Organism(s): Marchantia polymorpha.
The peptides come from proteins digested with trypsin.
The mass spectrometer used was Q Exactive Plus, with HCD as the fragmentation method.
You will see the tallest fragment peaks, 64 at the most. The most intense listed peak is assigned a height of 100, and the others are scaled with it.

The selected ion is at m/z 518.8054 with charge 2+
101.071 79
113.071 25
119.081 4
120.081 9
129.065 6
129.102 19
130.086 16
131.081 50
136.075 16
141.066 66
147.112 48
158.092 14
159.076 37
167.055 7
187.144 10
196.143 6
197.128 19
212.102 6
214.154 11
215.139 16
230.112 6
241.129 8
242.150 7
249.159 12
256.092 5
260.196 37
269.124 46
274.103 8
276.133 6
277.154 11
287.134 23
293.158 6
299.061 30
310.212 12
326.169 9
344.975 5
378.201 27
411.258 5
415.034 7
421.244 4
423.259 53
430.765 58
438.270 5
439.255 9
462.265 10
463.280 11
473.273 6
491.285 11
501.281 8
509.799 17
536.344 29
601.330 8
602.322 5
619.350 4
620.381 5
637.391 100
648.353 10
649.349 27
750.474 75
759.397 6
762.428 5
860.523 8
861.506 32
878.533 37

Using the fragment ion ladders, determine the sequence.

Given a precursor m/z of 518.8054 and a charge of 2+, the neutral mass equals 1035.596 Da.

The y series goes from the C-terminus, and its starting value is water plus a proton (19.018):
y1 147.112: +128.094 = K
y2 260.196: +113.084 = L/I
y3 423.259: +163.063 = Y
y4 536.344: +113.085 = L/I
y5 637.391: +101.047 = T
y6 750.474: +113.083 = L/I
y7 878.533: +128.059 = Q
The last y ion falls 158.07 short of MH+, which corresponds to a gap, perhaps A + S, or G + T

Start at 1.007 (a proton) and follow the b series from the N-terminus:
b2 159.076: +158.069 = a gap, perhaps A + S, or G + T
b3 287.134: +128.058 = Q

Putting the steps together: (158.069 Da)QLTLYLK. This is not a full sequence. L is written for L/I.

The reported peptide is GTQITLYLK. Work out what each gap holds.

- GT: calculated 158.069, observed 158.069
Total: 1035.596 Da calculated, 1035.596 Da from the precursor.

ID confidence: very strong
Ions assigned: immonium Q = 101.071, y1-H2O = 129.102, y1-NH3 = 130.086, a2 = 131.081, immonium Y = 136.075, b2-H2O = 141.066, y1 = 147.112, b2 = 159.076, internal IT-CO = 187.144, internal IT-H2O = 197.128, internal TQ-H2O = 212.102, internal QI-CO = 214.154, internal IT = 215.139, internal TQ = 230.112, internal QI = 242.150, internal LY-CO = 249.159, y2 = 260.196, b3-H2O = 269.124, internal LY = 277.154, b3 = 287.134, internal TLY = 378.201, y3 = 423.259, y7-H2O++ = 430.765, internal ITLY = 491.285, precursor-H2O++ = 509.799, y4 = 536.344, y5 = 637.391, y6 = 750.474, b7-H2O = 759.397, y7-H2O = 860.523, y7-NH3 = 861.506, y7 = 878.533